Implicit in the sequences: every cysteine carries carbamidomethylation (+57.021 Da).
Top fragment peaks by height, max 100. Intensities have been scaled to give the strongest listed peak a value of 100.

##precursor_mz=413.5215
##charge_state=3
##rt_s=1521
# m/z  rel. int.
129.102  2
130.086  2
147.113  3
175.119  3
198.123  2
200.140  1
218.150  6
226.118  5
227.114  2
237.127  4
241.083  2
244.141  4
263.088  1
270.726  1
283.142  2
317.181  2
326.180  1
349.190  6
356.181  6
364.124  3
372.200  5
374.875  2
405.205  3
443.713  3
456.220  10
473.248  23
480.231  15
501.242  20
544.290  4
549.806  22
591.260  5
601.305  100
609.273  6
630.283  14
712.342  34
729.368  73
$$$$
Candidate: SRQEEEMMAK 99%
PTMs: none
Calculated monoisotopic mass: 1237.5431 Da
From protein: Myosin-9 (MYH9, P35579)
Protein's organism: Homo sapiens
Measured neutral mass: 1237.543 Da
Specificity: one end was not made by the enzyme
Order taken from the database: S1-R2
Peak annotations: a4 473.25 | b4 501.24 | y4 480.23 | b5 630.28 | y3 349.19 | y5 609.27 | y2 218.15 | b3 372.20 | y5-18 591.26 | b2 244.14 | y1 147.11 | y1-18 129.10 | b2-17 227.11 | y1-17 130.09 | y2-18 200.14

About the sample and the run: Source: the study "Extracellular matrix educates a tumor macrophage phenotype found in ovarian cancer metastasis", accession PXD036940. Sample species: Homo sapiens. Experimental condition: clinical group: ovarian cancer metastasis; extract: ECM enrichment, urea solubilization, trypsin digest. Protease used: trypsin. Acquisition was done on Q Exactive.